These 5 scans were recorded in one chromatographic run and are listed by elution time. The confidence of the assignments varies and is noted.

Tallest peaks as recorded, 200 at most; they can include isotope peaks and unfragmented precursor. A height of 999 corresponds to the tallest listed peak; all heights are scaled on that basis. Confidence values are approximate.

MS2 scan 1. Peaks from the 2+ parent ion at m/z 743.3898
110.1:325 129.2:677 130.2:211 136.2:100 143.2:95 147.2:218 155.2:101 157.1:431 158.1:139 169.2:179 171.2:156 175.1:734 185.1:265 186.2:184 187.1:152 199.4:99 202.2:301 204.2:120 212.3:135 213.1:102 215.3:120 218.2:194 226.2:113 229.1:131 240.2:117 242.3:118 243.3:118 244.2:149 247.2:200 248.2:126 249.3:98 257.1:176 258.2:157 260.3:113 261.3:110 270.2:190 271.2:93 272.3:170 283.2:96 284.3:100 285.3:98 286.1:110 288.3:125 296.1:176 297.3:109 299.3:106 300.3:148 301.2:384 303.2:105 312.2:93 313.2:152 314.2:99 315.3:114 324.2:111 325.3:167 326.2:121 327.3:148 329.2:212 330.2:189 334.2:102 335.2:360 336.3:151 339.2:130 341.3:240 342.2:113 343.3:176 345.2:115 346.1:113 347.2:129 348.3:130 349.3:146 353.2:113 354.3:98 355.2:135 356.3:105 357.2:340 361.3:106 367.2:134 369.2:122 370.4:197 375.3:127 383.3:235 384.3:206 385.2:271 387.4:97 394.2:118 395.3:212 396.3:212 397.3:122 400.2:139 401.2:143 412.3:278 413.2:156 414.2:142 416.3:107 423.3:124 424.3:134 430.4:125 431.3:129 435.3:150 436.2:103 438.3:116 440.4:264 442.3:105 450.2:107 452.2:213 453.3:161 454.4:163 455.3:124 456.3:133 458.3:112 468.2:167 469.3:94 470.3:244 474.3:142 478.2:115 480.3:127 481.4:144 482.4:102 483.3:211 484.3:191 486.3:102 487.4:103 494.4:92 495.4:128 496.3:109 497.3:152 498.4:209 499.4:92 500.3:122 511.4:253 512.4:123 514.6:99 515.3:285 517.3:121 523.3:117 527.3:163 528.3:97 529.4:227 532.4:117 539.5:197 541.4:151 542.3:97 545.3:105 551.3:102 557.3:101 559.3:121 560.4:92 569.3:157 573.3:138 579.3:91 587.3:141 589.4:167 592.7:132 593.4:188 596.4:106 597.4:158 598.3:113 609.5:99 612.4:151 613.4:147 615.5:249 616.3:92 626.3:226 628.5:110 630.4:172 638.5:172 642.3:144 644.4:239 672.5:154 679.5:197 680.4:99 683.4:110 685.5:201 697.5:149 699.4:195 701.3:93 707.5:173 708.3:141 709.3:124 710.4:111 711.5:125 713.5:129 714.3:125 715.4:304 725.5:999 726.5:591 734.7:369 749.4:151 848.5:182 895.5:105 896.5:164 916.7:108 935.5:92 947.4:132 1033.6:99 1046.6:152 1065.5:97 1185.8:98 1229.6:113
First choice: no reliable match

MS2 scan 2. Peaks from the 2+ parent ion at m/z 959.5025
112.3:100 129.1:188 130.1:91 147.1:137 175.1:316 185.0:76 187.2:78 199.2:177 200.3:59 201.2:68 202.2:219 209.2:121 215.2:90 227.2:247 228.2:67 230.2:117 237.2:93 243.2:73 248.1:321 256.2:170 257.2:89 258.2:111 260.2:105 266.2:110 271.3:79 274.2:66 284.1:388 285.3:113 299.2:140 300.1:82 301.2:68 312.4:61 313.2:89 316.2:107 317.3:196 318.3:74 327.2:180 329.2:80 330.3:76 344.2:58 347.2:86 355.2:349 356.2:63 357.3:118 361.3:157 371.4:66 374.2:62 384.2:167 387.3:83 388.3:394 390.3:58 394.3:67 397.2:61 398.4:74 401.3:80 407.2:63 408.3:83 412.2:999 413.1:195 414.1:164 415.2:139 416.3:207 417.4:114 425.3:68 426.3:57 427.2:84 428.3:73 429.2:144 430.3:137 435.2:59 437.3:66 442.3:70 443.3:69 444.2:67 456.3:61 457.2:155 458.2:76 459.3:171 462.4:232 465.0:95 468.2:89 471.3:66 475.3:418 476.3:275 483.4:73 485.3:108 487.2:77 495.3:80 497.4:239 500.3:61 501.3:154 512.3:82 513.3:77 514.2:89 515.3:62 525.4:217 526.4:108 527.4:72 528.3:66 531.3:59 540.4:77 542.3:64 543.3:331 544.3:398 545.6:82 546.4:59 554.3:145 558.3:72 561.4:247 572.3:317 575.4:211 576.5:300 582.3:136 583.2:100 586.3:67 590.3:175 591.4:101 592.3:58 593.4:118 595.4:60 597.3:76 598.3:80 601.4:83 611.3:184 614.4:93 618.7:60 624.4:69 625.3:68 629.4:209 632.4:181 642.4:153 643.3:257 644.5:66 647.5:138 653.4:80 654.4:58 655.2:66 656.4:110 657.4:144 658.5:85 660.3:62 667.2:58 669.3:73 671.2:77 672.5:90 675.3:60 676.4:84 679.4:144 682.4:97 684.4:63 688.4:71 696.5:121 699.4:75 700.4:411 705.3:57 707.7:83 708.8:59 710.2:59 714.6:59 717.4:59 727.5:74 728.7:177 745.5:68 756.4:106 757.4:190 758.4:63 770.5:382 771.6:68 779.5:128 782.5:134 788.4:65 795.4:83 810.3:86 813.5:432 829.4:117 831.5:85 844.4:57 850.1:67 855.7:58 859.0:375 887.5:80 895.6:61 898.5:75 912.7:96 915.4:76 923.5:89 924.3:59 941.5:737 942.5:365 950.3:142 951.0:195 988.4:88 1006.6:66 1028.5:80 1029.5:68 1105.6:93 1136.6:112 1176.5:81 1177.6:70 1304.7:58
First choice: [Delta:H(2)C(2)]-ISGAGIQESHVHDVTITK (prob. 90%)
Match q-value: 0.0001
Matched peaks:
  129.1 y1-18
  147.1 y1
  199.2 a2
  209.2 b2-18
  227.2 b2
  230.2 y2-18
  248.1 y2
  256.2 a3
  266.2 b3-18
  284.1 b3
  327.2 a4
  344.2 y3-17
  355.2 b4
  356.2 b4+i
  361.3 y3
  384.2 a5
  394.3 b5-18
  412.2 b5
  413.1 b5+i
  462.4 y4
  525.4 b6
  544.3 y5-17 or b11-18^2
  561.4 y5
  653.4 b7
  676.4 y6
  782.5 b8
  795.4 y7-18
  813.5 y7
  895.6 y8-17
  912.7 y8
  1006.6 b10
  1105.6 b11
  1136.6 y10

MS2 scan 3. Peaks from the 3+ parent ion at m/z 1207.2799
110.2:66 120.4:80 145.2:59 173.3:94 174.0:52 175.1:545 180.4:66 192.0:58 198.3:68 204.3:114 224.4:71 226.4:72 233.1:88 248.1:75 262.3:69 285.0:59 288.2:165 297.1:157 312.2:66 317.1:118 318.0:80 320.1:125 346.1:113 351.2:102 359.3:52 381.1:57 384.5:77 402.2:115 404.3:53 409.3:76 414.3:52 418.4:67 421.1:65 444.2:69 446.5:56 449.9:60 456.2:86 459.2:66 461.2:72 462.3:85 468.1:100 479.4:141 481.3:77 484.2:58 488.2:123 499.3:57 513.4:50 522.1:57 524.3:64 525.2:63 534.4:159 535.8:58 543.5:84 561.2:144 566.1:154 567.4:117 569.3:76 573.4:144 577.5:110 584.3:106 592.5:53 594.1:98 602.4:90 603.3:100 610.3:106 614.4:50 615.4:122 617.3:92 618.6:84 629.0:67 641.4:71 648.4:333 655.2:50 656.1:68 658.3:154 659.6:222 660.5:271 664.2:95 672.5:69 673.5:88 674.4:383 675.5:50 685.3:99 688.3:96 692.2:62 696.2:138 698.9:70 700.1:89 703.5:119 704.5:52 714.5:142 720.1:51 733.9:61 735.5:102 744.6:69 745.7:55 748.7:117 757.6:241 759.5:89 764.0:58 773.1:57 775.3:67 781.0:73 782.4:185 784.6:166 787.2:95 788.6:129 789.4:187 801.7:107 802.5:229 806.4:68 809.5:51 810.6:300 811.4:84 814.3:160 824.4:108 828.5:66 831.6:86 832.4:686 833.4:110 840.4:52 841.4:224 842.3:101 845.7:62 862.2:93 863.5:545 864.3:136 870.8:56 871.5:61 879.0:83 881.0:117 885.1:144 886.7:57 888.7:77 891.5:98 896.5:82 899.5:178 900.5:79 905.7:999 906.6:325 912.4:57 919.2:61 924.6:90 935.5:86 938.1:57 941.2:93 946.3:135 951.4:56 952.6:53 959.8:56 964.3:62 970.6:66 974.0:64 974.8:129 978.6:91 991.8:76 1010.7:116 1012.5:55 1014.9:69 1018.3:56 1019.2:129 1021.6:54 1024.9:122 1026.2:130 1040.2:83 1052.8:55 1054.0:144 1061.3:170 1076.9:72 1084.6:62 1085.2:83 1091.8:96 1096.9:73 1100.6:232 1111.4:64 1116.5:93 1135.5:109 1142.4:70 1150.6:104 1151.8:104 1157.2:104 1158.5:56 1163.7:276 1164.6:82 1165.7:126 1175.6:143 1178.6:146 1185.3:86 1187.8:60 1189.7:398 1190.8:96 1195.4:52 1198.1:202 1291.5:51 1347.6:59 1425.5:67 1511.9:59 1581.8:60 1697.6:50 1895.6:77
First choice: no peptide assigned

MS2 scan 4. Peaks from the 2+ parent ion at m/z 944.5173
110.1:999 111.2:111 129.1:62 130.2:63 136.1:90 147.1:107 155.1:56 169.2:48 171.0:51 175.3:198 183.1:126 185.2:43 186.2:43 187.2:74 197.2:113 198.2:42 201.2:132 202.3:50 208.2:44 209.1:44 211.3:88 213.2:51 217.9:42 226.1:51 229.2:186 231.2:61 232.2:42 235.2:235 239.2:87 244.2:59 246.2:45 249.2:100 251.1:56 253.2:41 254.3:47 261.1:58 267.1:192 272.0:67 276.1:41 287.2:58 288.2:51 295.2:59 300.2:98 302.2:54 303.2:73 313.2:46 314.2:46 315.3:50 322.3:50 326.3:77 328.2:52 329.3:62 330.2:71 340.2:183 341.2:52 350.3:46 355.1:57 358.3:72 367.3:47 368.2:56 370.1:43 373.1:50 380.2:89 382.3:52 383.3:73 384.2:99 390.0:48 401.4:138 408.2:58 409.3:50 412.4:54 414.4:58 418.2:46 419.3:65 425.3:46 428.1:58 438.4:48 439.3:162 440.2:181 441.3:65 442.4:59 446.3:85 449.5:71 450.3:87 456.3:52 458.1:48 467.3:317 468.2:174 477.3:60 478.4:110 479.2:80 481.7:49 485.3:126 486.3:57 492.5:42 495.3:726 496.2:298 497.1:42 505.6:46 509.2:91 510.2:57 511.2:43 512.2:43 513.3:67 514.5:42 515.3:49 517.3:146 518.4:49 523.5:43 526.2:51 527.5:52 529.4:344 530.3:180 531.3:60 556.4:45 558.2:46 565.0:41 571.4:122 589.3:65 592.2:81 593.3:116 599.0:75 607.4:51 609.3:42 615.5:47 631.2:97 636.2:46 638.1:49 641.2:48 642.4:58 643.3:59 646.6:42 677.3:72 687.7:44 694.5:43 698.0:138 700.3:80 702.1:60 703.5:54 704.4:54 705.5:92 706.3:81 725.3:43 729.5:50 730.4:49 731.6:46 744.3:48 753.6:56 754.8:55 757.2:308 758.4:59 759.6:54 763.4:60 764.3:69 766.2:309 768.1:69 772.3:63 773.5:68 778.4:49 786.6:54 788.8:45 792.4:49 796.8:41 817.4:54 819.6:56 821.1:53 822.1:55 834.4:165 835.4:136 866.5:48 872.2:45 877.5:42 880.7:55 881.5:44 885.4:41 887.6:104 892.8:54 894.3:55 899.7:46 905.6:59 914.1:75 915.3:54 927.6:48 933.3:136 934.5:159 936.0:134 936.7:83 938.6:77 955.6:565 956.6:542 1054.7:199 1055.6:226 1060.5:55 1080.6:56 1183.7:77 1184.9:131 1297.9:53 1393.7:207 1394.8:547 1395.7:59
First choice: DLEHPIEVPVGK[Carbamidomethyl]ATLGR (prob. 70%)
Matched peaks:
  110.1 immonium H
  175.3 y1
  201.2 a2
  211.3 b2-18
  229.2 b2
  328.2 y3-17
  330.2 a3
  340.2 b3-18
  358.3 b3
  446.3 y4
  467.3 a4 or b8^2
  477.3 b4-18
  478.4 y9^2
  495.3 b4
  496.2 b4+i
  517.3 y5
  518.4 y5+i
  677.3 a6
  705.5 b6
  757.2 y14-18^2
  766.2 y14^2
  834.4 b7
  938.6 y9-17
  955.6 y9
  1054.7 y10
  1183.7 y11
  1393.7 y13

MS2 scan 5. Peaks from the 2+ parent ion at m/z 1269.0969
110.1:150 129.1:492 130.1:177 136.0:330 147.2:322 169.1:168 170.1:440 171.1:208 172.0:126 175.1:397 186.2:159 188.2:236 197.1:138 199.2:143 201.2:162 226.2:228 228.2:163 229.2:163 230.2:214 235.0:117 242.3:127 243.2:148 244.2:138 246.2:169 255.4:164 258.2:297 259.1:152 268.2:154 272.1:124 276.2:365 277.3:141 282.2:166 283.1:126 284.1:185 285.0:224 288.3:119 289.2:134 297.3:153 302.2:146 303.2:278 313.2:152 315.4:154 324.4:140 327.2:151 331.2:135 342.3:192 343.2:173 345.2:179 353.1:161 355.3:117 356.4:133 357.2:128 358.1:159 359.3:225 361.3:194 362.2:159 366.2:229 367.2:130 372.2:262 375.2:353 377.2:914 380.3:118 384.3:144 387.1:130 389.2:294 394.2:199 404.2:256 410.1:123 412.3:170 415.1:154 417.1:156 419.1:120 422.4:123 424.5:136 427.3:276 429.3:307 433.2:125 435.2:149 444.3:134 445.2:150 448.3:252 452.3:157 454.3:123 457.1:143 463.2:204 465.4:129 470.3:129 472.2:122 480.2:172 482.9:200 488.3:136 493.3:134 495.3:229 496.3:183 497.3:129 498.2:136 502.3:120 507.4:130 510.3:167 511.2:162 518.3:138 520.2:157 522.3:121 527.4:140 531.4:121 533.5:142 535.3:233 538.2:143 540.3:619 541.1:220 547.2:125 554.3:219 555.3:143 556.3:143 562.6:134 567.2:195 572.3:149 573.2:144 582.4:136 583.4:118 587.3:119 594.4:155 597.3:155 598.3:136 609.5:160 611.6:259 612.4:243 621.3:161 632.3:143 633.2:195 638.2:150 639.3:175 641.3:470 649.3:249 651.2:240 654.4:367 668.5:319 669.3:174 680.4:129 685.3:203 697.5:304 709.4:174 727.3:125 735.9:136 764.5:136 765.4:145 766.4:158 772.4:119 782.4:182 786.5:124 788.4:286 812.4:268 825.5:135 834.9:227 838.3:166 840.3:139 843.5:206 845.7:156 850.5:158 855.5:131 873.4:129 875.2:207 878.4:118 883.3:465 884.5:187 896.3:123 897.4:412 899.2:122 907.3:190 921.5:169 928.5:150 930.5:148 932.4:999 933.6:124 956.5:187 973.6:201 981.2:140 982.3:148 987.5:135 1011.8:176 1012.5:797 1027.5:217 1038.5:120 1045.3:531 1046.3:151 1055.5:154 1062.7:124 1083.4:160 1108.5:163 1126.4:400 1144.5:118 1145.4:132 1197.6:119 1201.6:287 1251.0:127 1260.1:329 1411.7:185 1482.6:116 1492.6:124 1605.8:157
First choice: [Acetyl]-YRYEQDDNPLGVIGSFTYTEK (prob. 80%)
Matched peaks:
  129.1 y1-18
  136.0 immonium Y
  147.2 y1
  258.2 y2-18
  276.2 y2
  345.2 b2-17
  362.2 b2
  377.2 y3
  540.3 y4
  541.1 y4+i
  641.3 y5
  654.4 b4
  697.5 b11^2 or y13-18^2
  765.4 b5-17
  782.4 b5
  788.4 y6
  897.4 b6
  932.4 y8
  1012.5 b7
  1027.5 y9-18
  1045.3 y9
  1046.3 y9+i
  1108.5 b8-18
  1126.4 b8
  1144.5 y10
  1201.6 y11
  1260.1 precursor-18^2
  1411.7 y13
  1492.6 b12
  1605.8 b13

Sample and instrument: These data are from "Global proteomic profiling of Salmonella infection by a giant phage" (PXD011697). The sample derives from Salmonella phage SPN3US. Recorded for this sample: material: cells; medium: M9CA medium with glucose. Proteins were subjected to digestion with trypsin. Measurements were performed with Orbitrap Fusion Lumos as the instrument. Fragment masses are of low resolution, good to about 0.5 m/z.